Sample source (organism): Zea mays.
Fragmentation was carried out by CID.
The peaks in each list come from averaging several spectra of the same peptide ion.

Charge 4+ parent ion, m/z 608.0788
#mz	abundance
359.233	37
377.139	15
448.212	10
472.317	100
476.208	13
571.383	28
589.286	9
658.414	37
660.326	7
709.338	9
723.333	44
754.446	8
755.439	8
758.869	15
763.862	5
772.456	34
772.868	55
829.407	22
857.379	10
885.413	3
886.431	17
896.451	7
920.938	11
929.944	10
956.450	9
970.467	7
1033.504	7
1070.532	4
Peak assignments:
mz,ion
359.23,y3+ +IAR
472.32,y4+ +I
571.38,y5+ +V
658.41,y6+ +S
772.46,y7+ +N
377.14,b4+
476.21,b5+ +V
589.29,b6+ +L
660.33,b7+ +A
896.45,b9+ +VH
1033.50,b10+ +H
723.33,b14++
772.87,b15++ +V
829.41,b16++ +I
886.43,b17++ +N
929.94,b18++ +S
754.45,y7-H2O+
755.44,y7-NH3+
763.86,b15-H2O++
920.94,b18-H2O++
970.47,b19-H2O++
448.21,a5+
Suggested sequence: GGFDVLAVHHPEGEVINSVIIAR 99%
Molecular formula: C109H173N31O32
Calculated mass: 2428.2863 Da
Intensity explained: 91%
Cleavages seen: 13 of 22
Residues the ladder does not order: G1-D4, V8-H9, P11-E14, I21-R23